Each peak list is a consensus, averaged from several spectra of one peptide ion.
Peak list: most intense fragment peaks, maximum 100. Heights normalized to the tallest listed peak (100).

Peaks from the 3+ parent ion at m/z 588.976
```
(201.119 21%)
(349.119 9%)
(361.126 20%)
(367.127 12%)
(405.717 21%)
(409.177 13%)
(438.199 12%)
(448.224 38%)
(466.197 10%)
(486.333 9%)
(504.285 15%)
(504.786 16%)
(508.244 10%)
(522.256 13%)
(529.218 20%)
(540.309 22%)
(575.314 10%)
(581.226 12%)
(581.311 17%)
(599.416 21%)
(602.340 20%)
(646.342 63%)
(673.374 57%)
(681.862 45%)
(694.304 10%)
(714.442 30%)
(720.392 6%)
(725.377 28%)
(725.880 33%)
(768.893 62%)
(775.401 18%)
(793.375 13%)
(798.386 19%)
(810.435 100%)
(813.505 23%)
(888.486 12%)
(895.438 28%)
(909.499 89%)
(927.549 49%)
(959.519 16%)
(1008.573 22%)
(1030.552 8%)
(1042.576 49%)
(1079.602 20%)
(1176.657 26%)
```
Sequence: EVSSADPAVVHAEALAAK - near certain, 99%
PTMs: none
Chemical formula: C76H125N21O27
Cleavages seen: 11 of 17
Peak labels: 201.119 -> a2 | 361.126 -> int. SSAD | 405.717 -> y8++ | 409.177 -> int. HAEA | 504.285 -> int. PAVVH | 504.786 -> y10++ | 540.309 -> y11++ | 575.314 -> int. PAVVHA | 602.340 -> y6 | 646.342 -> y13++ | 673.374 -> y7 | 681.862 -> y14++ | 725.377 -> y15++ | 725.880 -> y15++ iso1 | 768.893 -> y16++ | 810.435 -> y8 | 909.499 -> y9 | 1008.573 -> y10 | 1079.602 -> y11 | 1176.657 -> y12

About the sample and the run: Biological source: Zea mays. Peptide fragmentation: CID.